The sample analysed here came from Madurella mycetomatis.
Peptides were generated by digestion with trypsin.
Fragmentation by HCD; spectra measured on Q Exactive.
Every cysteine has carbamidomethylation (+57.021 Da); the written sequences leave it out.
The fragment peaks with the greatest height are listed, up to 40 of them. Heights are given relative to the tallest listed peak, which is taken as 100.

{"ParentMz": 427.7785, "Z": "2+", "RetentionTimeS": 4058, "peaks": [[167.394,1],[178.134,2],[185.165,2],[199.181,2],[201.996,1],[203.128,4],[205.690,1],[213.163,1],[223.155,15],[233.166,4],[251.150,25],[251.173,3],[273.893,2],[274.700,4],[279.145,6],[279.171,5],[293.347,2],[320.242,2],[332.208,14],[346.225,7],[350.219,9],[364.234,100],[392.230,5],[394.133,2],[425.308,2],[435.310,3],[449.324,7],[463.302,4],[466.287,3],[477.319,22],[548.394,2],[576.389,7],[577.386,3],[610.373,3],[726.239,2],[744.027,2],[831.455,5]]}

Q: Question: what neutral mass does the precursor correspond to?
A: Multiplying (m/z − 1.00728) by 2 gives a neutral mass of 853.542 Da.

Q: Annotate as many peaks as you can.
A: [(199.181, "a(2)"), (223.155, "internal-IH-CO"), (251.150, "internal-IH"), (279.171, "y(2)"), (346.225, "b(3)-H2O"), (350.219, "internal-HIV"), (364.234, "b(3)"), (449.324, "a(4)"), (463.302, "internal-IHIV"), (477.319, "b(4)"), (548.394, "a(5)"), (576.389, "b(5)")]

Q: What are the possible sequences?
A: IIHIVFI (fairly high, 85%)

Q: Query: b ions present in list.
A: b3, b4 and b5.